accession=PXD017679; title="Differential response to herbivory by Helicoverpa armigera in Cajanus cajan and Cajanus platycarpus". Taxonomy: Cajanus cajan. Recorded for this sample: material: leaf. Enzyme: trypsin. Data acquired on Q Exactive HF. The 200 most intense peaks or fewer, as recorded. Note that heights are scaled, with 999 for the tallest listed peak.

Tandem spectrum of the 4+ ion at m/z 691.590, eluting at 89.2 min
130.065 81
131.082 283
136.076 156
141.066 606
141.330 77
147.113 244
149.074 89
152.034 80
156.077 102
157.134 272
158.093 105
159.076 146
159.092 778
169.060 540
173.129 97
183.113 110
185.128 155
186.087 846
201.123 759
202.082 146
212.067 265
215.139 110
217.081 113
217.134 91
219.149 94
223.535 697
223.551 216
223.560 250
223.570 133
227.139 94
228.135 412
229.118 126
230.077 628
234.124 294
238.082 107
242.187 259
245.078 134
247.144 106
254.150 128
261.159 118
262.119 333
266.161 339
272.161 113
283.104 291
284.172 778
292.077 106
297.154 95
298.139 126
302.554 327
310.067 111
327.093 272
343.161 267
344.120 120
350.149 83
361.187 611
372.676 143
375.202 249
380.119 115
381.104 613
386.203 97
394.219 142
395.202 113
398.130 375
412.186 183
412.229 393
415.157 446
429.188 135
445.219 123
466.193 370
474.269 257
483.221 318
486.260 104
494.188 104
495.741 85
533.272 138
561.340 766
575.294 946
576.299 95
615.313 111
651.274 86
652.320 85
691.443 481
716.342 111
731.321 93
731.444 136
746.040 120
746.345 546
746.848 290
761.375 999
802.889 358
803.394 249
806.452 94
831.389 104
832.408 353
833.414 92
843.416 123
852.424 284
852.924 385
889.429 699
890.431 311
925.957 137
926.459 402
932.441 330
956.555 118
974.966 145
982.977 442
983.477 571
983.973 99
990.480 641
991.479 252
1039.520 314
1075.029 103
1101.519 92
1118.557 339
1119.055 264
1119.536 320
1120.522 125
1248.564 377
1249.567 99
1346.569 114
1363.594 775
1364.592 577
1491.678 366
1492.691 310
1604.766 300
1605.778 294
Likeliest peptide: ANNDISAINFVLKDEETGAWYQHK 99%
Modified residues: none; Chemical formula: C123H183N33O40; Explained intensity: 74%; Bond coverage: 20 of 23; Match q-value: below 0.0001; Protein's organism: Cajanus cajan; Observed mass: 2762.331 Da
Interpreted peaks: int(SA-CO) 131.082; immonium Y 136.076; int(SA-H2O) 141.066; y1 147.113; int(AI-CO) 157.134; a2 158.093; int(SA) 159.076; immonium W 159.092; b2-NH3 169.060; int(IS-CO) 173.129; int(IS-H2O) 183.113; int(AI) 185.128; b2 186.087; int(IS) 201.123; int(ND-CO) 202.082; int(DE-CO) 217.081; int(FV-CO) 219.149; int(IN) 228.135; int(DI) 229.118; int(ND) 230.077; int(NF-CO) 234.124; int(LK) 242.187; int(DE) 245.078; int(FV) 247.144; int(ISA-H2O) 254.150; int(NF) 262.119; y2-H2O 266.161; int(ISA) 272.161; b3-NH3 283.104; y2 284.172; int(NDI) 343.161; int(NND) 344.120; int(WY) 350.149; int(NFV) 361.187; y5-NH3²⁺ 372.676; int(INF) 375.202; int(SAIN) 386.203; y3-H2O 394.219; y3-NH3 395.202; b4-NH3 398.130; y3 412.229; b4 415.157; int(YQH) 429.188; y7²⁺ 445.219; int(INFV) 474.269; int(LKDE) 486.260; y8²⁺ 495.741; y4 575.294; y4+i 576.299; y19³⁺ 746.040; y12²⁺ 746.345; y12²⁺+i 746.848; y5 761.375; y13²⁺ 802.889; y13²⁺+i 803.394; y6 832.408; y6+i 833.414; y14-H2O²⁺ 843.416; y14²⁺ 852.424; y14²⁺+i 852.924; y7 889.429; y7+i 890.431; y15²⁺ 925.957; y16²⁺ 982.977; y16²⁺+i 983.477; y16²⁺+2i 983.973; y8 990.480; y8+i 991.479; y17²⁺ 1039.520; y18²⁺ 1075.029; y9-H2O 1101.519; y19²⁺ 1118.557; y19²⁺+i 1119.055; y10 1248.564; y10+i 1249.567; y11-NH3 1346.569; y11 1363.594; y11+i 1364.592; y12 1491.678; y12+i 1492.691; y13 1604.766; y13+i 1605.778